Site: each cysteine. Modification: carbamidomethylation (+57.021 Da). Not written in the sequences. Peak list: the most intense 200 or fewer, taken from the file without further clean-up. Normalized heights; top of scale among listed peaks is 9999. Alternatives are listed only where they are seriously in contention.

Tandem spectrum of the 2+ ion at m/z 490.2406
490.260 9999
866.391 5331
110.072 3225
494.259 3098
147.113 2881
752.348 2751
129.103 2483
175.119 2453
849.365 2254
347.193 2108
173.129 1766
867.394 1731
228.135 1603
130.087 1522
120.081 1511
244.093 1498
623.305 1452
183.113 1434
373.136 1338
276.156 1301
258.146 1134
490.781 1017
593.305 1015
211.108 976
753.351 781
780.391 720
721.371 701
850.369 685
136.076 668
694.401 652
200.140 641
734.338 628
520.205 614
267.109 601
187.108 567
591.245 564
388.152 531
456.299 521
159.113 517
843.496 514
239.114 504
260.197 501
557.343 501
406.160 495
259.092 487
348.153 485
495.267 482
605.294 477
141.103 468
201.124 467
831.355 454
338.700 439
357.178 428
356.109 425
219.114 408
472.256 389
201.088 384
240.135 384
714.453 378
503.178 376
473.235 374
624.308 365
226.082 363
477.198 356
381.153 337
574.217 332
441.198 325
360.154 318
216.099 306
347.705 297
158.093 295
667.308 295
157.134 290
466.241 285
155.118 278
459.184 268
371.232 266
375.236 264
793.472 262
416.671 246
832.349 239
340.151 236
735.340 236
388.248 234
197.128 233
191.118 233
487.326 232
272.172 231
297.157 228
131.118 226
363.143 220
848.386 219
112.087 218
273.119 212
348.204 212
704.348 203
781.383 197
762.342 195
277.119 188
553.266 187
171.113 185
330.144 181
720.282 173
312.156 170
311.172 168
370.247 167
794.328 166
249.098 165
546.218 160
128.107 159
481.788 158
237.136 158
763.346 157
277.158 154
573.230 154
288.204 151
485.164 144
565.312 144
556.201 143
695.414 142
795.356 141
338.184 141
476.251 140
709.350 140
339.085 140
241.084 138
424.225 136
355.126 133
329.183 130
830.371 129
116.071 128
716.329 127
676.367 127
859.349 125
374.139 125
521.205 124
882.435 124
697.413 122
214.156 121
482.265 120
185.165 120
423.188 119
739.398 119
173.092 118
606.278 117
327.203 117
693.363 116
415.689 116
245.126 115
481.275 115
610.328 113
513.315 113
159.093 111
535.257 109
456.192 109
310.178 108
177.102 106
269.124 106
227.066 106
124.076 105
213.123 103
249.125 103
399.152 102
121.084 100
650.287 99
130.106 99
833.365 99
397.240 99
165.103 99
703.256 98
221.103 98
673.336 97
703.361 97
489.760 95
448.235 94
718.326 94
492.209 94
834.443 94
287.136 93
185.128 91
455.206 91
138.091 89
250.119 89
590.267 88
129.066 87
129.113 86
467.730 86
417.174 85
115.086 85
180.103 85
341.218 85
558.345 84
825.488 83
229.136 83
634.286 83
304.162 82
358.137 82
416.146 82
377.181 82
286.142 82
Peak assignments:
120.081,F immonium
121.084,F immonium 13C
129.103,y1-H2O
130.087,y1-NH3
130.106,y1-H2O 13C
147.113,y1
173.092,internal-AE-CO
191.118,internal-FA-CO
200.140,a2
201.088,internal-AE
211.108,b2-NH3
216.099,internal-NE-CO
219.114,internal-FA
226.082,internal-NE-H2O
228.135,b2
229.136,b2 13C
241.084,internal-EE-H2O
244.093,internal-NE
249.125,internal-EF-CO
258.146,y2-H2O
259.092,internal-EE
276.156,y2
277.119,internal-EF
277.158,y2 13C
312.156,y5 2+
329.183,a3
340.151,b3-NH3
347.193,y3
355.126,internal-NEE-H2O
357.178,b3
373.136,internal-NEE
374.139,internal-NEE 13C
388.152,internal-EEF-H2O
406.160,internal-EEF
476.251,y4-H2O
477.198,internal-EEFA
494.259,y4
495.267,y4 13C
520.205,internal-NEEF
521.205,internal-NEEF 13C
605.294,y5-H2O
606.278,y5-NH3
623.305,y5
624.308,y5 13C
734.338,y6-H2O
735.340,y6-H2O 13C
752.348,y6
753.351,y6 13C
833.365,b7
848.386,y7-H2O
849.365,y7-NH3
850.369,y7-NH3 13C
866.391,y7
867.394,y7 13C
Candidates, best first:
1. INEEFAEK (prob. 0.99)
Mods: none | Error: +0.8 ppm | Intensity explained: 48% | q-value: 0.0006 | Measured neutral mass: 978.467 Da
Probably co-isolated: HENIVQLK/2 at m/z 490.78, with y2 260.197, b2 267.109, b3 381.153, y4 487.326, b5 593.305, y6 714.453, b7 834.443, y7 843.496

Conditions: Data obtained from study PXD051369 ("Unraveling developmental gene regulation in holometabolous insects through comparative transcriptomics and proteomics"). The sample was prepared from Bombyx mori. Sample details: material: whole animal; time: pupa, day 3 post-pupation; stage: pupa. Protease: trypsin. Tandem mass spectra were obtained on Orbitrap Exploris 480 by means of HCD fragmentation.